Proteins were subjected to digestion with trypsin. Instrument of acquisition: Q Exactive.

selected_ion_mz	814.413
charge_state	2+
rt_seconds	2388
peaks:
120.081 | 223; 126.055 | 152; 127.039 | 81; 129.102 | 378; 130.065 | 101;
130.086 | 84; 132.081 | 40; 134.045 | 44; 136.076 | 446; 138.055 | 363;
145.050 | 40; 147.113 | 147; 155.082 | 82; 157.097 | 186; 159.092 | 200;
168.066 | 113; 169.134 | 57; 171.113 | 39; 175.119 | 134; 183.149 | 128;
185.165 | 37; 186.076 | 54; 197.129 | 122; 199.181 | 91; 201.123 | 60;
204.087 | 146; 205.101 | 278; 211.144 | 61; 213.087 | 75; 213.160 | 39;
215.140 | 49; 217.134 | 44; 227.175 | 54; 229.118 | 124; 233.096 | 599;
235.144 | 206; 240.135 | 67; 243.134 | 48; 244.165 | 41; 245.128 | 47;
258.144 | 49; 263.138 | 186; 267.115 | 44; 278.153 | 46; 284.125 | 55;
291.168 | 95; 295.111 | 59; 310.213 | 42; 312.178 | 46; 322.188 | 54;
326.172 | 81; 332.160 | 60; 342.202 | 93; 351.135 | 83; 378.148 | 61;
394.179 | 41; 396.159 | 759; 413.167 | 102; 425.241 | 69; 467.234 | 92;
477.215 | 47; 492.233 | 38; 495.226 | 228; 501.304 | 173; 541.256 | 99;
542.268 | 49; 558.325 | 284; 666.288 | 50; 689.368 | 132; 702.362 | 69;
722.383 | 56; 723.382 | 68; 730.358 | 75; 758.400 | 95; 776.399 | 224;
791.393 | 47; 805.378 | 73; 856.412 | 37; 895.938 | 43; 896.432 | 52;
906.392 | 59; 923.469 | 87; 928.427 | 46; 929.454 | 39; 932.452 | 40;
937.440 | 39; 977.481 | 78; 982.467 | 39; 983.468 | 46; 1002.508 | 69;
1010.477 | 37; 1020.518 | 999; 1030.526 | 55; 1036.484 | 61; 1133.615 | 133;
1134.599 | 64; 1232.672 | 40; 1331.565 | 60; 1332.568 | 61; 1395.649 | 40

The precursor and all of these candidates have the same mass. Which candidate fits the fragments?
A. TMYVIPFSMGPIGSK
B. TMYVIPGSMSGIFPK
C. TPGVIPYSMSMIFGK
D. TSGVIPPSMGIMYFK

(A)
Matched fragment ions of the b and y series: 12 for A, 9 for B, 1 for C and 2 for D.

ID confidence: 0.99
Fragment assignments:
y1: 147.11
y3: 291.17
y5: 501.30
y6: 558.33
y7: 689.37
y8: 776.40
y9: 923.47
y10: 1020.52
y12: 1232.67
b2: 233.10
b3: 396.16
b4: 495.23
y1-H2O: 129.10
y1-NH3: 130.09
y10-H2O: 1002.51
b3-H2O: 378.15
b4-H2O: 477.22
a2: 205.10
a4: 467.23
int(GP): 155.08
int(IG): 171.11
int(IP-CO): 183.15
int(VI-CO): 185.17
int(IP): 211.14
int(VI): 213.16
int(PF-CO): 217.13
int(YV-CO): 235.14
int(IGS-H2O): 240.14
int(PF): 245.13
int(IGS): 258.14
int(YV): 263.14
int(MY-CO): 267.12
int(MY): 295.11
int(VIP): 310.21
int(PFS): 332.16
int(MYV): 394.18
imm F: 120.08
imm Y: 136.08